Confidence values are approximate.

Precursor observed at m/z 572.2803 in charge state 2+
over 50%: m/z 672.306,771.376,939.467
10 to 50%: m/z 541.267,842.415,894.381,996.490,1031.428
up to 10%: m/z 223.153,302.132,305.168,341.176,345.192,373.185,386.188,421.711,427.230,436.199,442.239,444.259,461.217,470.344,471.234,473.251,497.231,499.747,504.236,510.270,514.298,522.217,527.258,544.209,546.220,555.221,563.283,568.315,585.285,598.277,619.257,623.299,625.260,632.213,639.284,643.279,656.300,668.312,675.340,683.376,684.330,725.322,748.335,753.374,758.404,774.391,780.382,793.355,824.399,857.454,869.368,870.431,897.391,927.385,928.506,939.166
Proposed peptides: {"FGPAVMAEHGK": "99%"}
Modifications: none | Precursor error: -7.2 ppm | Share of listed intensity explained: 69% | Cleavages seen: 6 of 10 | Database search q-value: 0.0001 | Taxon: Periconia digitata | Order not fixed by the main ion series: A7-K11
Annotated peaks:
mz,ion
345.192,a4
373.185,b4
386.188,y7 2+
421.711,y8 2+
541.267,y5
563.283,precursor-H2O 2+
585.285,b6-H2O
672.306,y6
753.374,y7-H2O
771.376,y7
824.399,y8-H2O
842.415,y8
939.467,y9
996.490,y10

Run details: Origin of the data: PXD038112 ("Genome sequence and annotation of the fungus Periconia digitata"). Source organism: Periconia digitata. The proteins underwent trypsin digestion. What were the spectra measured on? timsTOF Pro.